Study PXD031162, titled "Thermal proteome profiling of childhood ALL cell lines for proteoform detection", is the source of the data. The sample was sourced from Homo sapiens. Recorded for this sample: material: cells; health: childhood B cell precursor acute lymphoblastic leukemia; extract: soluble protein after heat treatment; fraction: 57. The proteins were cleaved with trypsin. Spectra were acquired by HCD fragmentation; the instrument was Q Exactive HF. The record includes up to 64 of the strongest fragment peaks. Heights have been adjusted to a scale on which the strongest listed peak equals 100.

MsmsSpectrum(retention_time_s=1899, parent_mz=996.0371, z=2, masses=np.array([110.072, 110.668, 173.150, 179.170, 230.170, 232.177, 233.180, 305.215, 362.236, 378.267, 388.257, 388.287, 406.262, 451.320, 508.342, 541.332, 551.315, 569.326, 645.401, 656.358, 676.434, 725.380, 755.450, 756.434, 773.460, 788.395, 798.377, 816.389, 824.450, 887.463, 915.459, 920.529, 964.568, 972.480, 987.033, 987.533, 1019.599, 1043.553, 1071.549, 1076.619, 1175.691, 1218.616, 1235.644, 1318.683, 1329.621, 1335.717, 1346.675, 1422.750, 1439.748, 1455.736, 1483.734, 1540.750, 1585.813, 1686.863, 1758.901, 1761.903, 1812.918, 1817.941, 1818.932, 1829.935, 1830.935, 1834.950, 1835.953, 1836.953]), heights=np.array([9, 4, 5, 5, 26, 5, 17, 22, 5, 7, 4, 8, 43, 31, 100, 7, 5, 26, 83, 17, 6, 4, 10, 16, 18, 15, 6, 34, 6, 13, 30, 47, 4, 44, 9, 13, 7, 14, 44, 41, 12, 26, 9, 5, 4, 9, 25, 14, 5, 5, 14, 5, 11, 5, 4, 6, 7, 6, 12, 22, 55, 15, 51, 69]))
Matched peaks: y1+ = 451.320, y2+ = 508.342, y3+ = 645.401, y4+ = 773.460, y5+ = 920.529, y6+ = 1019.599, y7+ = 1076.619, y8+ = 1175.691, y9+ = 1335.717, y10+ = 1422.750, y11+ = 1585.813, b1+ = 406.262, b2+ = 569.326, b3+ = 656.358, b4+ = 816.389, b5+ = 915.459, b6+ = 972.480, b7+ = 1071.549, b8+ = 1218.616, b9+ = 1346.675, b10+ = 1483.734, b11+ = 1540.750, y4-H2O+ = 755.450, y4-NH3+ = 756.434, y9-NH3+ = 1318.683, b2-H2O+ = 551.315, b4-H2O+ = 798.377, a1+ = 378.267, a2+ = 541.332, a4+ = 788.395, a5+ = 887.463, a7+ = 1043.553, a10+ = 1455.736, precursor-H2O++ = 987.033, precursor-NH3++ = 987.533, H immonium = 110.072, intact tag = 305.215
Best hit: (tmtpro)-TYSC(cam)VGVFQHGK(tmtpro)
Posterior probability: 0.99
Modifications: a TMTpro tag on the N-terminus, carbamidomethylation on C4 and a TMTpro tag on K12
Formula: C77[13C]14H141N19[15N]4O24S
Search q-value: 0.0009
Cleavage: one end was not made by the enzyme